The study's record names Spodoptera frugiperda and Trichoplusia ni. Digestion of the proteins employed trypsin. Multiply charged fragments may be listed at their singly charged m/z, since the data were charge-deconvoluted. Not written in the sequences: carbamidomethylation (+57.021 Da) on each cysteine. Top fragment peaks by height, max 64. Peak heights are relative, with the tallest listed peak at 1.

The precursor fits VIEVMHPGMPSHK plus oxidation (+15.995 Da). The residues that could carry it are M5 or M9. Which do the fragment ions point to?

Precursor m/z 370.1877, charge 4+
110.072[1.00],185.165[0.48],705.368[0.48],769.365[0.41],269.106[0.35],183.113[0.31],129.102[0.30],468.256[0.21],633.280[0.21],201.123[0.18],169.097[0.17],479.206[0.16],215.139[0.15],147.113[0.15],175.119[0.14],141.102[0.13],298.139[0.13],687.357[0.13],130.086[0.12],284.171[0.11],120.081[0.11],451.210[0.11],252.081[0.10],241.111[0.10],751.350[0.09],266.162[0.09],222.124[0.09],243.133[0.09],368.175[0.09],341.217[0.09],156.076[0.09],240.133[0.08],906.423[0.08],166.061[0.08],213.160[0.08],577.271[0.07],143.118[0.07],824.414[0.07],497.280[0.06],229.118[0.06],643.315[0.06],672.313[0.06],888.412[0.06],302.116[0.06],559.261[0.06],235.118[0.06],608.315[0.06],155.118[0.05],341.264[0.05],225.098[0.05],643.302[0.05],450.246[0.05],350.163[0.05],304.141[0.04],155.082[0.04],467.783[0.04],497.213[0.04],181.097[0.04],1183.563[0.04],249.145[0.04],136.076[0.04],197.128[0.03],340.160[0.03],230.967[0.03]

The evidence from y6 at 672.313, y7 at 769.365 and y8 at 906.423 fits M9 and not M5. The site turns out to be M9: VIEVMHPGM[Oxidation]PSHK.

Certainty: 0.99
Annotation: {"147.113": "y1", "284.171": "y2", "468.256": "y4", "672.313": "y6", "769.365": "y7", "906.423": "y8", "213.160": "b2", "129.102": "y1-18", "130.086": "y1-17", "266.162": "y2-18", "450.246": "y4-18", "608.315": "y6-64", "705.368": "y7-64", "751.350": "y7-18", "888.412": "y8-18", "185.165": "a2", "302.116": "internal PGM[Oxidation]", "368.175": "internal VMH", "497.213": "internal EVMH", "110.072": "immonium H"}